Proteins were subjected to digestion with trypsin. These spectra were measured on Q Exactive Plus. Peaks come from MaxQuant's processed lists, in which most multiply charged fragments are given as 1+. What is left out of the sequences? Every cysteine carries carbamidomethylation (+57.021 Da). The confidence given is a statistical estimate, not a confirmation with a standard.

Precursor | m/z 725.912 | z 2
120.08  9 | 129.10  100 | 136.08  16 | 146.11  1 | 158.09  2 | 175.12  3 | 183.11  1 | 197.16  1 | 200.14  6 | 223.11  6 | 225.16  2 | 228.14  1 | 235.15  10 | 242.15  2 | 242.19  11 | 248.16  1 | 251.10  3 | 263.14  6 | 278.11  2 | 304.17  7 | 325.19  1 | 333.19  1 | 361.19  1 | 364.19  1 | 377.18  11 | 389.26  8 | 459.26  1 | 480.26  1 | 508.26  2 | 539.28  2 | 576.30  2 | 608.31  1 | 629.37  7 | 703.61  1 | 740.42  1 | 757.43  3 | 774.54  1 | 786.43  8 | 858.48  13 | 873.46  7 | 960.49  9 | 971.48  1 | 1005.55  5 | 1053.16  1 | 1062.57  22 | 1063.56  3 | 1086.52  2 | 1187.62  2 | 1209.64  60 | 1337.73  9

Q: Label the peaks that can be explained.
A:
175.12 y1 +R
459.26 y4 +NVA
629.37 y6 +GL
757.43 y7 +Q
858.48 y8 +T
1005.55 y9 +F
1062.57 y10 +G
1209.64 y11 +F
1337.73 y12 +K
242.19 b2 +IK
389.26 b3 +F
158.09 y1-NH3
225.16 b2-NH3
200.14 LN-CO internal
228.14 LN internal
333.19 KFG internal
377.18 FTQ internal
480.26 KFGF internal
120.08 imm(F)

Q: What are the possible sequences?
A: {"IKFGFTQGLNVAR": "99%"}